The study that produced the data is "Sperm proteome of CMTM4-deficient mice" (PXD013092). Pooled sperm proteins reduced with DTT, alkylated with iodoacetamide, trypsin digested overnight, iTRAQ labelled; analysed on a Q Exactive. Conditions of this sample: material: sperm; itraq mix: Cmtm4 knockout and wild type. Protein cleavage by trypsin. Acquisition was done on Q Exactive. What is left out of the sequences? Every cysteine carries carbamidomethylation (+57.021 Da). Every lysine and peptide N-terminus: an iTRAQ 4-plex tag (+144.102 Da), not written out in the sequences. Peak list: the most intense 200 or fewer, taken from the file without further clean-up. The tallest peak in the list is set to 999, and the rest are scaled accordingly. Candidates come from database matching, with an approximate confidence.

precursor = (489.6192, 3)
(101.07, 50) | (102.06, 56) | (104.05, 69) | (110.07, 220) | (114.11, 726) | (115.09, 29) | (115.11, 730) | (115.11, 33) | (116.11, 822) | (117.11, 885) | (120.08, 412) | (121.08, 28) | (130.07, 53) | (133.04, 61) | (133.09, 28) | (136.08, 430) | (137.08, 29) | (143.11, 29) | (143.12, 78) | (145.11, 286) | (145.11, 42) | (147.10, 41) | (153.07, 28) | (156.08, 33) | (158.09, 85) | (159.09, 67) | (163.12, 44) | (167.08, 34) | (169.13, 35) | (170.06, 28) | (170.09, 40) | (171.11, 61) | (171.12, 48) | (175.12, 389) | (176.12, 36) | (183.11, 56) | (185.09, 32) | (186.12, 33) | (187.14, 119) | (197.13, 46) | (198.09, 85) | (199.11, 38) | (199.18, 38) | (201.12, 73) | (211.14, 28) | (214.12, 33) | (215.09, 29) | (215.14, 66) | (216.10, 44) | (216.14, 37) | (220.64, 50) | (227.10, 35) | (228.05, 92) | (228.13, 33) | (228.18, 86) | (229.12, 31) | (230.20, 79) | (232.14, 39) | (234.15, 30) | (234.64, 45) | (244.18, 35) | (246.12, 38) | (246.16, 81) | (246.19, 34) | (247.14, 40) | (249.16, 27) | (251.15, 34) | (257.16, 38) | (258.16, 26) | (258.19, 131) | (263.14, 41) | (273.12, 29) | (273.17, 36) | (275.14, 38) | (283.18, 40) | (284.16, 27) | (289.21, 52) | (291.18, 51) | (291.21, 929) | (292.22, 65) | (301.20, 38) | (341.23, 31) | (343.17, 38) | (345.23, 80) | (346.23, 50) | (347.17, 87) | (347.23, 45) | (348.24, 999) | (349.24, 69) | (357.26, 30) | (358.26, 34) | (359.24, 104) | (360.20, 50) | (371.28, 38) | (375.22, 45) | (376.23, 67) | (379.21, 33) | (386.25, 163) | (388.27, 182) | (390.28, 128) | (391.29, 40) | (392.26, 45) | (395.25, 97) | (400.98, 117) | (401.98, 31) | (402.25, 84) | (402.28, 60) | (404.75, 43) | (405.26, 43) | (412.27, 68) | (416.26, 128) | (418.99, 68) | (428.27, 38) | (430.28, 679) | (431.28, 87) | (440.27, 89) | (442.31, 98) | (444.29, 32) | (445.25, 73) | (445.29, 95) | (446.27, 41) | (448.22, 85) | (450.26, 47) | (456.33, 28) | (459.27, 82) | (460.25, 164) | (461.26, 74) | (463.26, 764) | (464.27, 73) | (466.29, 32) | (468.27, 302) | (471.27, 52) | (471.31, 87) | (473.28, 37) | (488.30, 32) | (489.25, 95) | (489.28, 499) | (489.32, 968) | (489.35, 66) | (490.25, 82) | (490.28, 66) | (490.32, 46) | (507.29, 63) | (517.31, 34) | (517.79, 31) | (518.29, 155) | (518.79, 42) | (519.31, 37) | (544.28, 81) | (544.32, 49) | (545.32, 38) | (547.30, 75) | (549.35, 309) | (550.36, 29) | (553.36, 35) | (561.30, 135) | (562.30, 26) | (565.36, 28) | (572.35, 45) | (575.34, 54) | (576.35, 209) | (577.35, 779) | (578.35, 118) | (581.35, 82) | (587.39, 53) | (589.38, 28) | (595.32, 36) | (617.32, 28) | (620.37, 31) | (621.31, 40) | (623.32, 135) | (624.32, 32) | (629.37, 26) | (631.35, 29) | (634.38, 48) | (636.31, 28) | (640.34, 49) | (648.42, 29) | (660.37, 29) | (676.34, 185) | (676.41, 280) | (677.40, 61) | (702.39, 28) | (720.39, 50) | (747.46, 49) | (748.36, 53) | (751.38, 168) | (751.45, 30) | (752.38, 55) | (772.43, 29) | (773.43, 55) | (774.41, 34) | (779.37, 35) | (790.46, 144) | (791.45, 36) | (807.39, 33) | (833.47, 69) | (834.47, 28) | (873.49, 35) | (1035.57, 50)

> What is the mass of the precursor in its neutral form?
The m/z less the proton mass (1.00728), all multiplied by 3, is 1465.836 Da.

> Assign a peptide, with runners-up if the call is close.
LTAFVNTLN[Deamidated]GK - secure

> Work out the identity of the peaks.
- 114.11: reporter
- 115.11: reporter
- 115.11: reporter
- 116.11: reporter
- 117.11: reporter
- 120.08: imm. F
- 121.08: imm. F 13C
- 145.11: tag ion
- 186.12: internal VN-CO
- 187.14: internal TL-CO
- 197.13: internal TL-H2O
- 198.09: internal NT-H2O
- 201.12: internal LN[Deamidated]-CO
- 214.12: internal VN
- 215.14: internal TL
- 216.10: internal NT
- 229.12: internal LN[Deamidated]
- 230.20: a1
- 247.14: internal FV
- 258.19: b1
- 291.21: y1
- 292.22: y1 13C
- 341.23: b2-H2O
- 348.24: y2
- 349.24: y2 13C
- 359.24: b2
- 402.28: a3
- 412.27: b3-H2O
- 430.28: b3
- 431.28: b3 13C
- 445.25: y3-H2O
- 463.26: y3
- 464.27: y3 13C
- 549.35: a4
- 550.36: a4 13C
- 576.35: y4
- 577.35: b4
- 578.35: b4 13C
- 648.42: a5
- 660.37: y5-NH3
- 676.41: b5
- 773.43: b6-NH3
- 774.41: y6-NH3
- 790.46: b6
- 873.49: b7-H2O

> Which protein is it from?
26S proteasome non-ATPase regulatory subunit 4 (Psmd4, O35226), residues 153 to 163.

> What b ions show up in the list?
b1, b2, b3, b4, b5 and b6.

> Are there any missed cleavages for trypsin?
None were missed.